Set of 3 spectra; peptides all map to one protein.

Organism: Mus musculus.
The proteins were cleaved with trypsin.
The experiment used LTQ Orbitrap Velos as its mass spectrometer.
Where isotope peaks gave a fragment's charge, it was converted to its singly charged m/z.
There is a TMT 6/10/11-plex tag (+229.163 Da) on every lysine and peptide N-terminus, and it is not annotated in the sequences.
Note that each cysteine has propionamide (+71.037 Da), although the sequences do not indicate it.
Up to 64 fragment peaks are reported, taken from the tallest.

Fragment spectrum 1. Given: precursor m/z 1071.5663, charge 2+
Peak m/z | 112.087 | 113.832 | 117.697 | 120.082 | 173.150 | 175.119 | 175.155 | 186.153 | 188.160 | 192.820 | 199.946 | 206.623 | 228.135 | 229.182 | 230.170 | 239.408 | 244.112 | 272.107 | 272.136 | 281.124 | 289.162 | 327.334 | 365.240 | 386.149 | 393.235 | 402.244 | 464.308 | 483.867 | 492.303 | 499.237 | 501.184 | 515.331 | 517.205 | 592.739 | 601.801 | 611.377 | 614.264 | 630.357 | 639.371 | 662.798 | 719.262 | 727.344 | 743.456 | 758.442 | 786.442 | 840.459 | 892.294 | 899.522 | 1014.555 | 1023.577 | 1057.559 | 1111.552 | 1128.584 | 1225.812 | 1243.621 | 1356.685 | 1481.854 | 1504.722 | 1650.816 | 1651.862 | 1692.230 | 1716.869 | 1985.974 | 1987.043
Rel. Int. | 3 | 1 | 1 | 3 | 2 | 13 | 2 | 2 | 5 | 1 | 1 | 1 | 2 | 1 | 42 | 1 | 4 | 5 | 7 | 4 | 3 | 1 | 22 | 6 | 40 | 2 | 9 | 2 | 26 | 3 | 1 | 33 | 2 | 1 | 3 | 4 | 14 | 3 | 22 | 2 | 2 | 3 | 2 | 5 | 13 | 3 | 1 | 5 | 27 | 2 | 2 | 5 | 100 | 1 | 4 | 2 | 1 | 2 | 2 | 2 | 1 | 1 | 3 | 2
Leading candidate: YVFFLDPCNLDLINR
Confidence: high, 99%
Assigned peaks: 1128.584 -> y9 | 230.170 -> whole tag | 393.235 -> b1 | 515.331 -> y4 | 1014.555 -> b6 | 492.303 -> b2 | 639.371 -> b3 | 365.240 -> a1 | 614.264 -> int PCNLD | 175.119 -> y1 | 786.442 -> b4 | 464.308 -> a2 | 272.136 -> y2-NH3 | 386.149 -> int PCN | 899.522 -> b5 | 1111.552 -> y9-NH3 | 758.442 -> a4 | 272.107 -> int PC | 244.112 -> int PC-CO | 611.377 -> a3 | 1243.621 -> y10 | 120.082 -> immonium F | 499.237 -> int PCNL | 840.459 -> y7-NH3 | 727.344 -> int PCNLDL | 630.357 -> y5 | 112.087 -> immonium R-NH3 | 289.162 -> y2 | 517.205 -> int CNLD | 1356.685 -> y11 | 402.244 -> y3 | 1650.816 -> y13 | 228.135 -> int NL

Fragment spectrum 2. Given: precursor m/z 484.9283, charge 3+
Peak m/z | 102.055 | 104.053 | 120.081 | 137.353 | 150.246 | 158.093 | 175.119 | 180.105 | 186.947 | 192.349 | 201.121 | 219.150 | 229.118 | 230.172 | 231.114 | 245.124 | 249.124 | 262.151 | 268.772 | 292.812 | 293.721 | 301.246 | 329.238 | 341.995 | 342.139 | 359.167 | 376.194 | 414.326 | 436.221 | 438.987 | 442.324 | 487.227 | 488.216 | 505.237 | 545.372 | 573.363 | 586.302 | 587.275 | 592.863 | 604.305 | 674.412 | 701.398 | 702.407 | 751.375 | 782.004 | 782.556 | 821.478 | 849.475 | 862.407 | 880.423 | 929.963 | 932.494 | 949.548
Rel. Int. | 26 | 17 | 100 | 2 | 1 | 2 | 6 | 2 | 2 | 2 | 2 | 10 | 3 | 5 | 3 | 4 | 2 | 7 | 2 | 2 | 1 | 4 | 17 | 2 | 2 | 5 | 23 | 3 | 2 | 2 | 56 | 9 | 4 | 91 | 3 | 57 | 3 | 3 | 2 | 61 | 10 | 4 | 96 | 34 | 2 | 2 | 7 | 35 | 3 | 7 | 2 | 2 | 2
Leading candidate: VLMEFVENSR
Confidence: high, 99%
Assigned peaks: 120.081 -> immonium F | 702.407 -> b4 | 505.237 -> y4 | 604.305 -> y5 | 573.363 -> b3 | 442.324 -> b2 | 849.475 -> b5 | 751.375 -> y6 | 102.055 -> immonium E | 376.194 -> y3 | 329.238 -> b1 | 104.053 -> immonium M | 674.412 -> a4 | 487.227 -> y4-H2O | 821.478 -> a5 | 880.423 -> y7 | 262.151 -> y2 | 175.119 -> y1 | 230.172 -> whole tag | 359.167 -> y3-NH3 | 301.246 -> a1 | 245.124 -> y2-NH3 | 545.372 -> a3 | 862.407 -> y7-H2O | 229.118 -> int VE | 414.326 -> a2 | 587.275 -> y5-NH3 | 158.093 -> y1-NH3 | 201.121 -> int VE-CO

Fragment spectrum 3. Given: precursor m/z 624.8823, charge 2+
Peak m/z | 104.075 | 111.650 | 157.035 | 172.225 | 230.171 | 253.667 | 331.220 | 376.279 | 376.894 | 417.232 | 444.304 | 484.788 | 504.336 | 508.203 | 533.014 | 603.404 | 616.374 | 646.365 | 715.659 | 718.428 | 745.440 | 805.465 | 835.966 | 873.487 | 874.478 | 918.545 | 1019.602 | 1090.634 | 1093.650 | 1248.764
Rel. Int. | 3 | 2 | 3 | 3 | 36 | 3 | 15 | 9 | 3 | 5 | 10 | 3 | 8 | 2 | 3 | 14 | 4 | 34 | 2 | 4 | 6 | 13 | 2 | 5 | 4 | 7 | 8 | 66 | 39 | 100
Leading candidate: TLSDVQK
Confidence: high, 99%
Assigned peaks: 1248.764 -> precursor | 230.171 -> whole tag | 646.365 -> b4 | 331.220 -> b1 | 603.404 -> y3 | 805.465 -> y5 | 444.304 -> b2 | 376.279 -> y1 | 504.336 -> y2 | 918.545 -> y6 | 745.440 -> b5 | 873.487 -> b6 | 718.428 -> y4 | 616.374 -> precursor-NH3^2

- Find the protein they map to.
  Choline transporter-like protein 1 (Slc44a1, Q6X893).

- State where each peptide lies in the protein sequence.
  YVFFLDPCNLDLINR (90-104), TLSDVQK (123-129), VLMEFVENSR (620-629).

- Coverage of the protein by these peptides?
  They cover 32 of 653 residues (5%).